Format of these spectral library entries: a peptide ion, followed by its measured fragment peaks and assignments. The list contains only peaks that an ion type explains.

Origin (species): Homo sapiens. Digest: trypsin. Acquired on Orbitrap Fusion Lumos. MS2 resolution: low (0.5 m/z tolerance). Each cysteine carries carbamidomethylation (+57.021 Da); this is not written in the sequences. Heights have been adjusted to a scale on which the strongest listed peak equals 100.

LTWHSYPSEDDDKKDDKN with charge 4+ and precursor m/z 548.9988
"133.2","26" [y1]
"136.0","70" [immonium Y]
"159.1","38" [immonium W]
"187.2","42" [a2]
"215.1","33" [b2]
"244.1","29" [y2-17]
"598.5","58" [y15^3]
"611.3","25" [y10^2]
"654.9","69" [y11^2]
"660.5","39" [y16^3]
"694.1","100" [y17^3]
"703.5","98" [y12^2]
"819.4","21" [y14-18^2]
"828.6","25" [y14^2]
"897.1","35" [y15^2]
Match confidence: 99%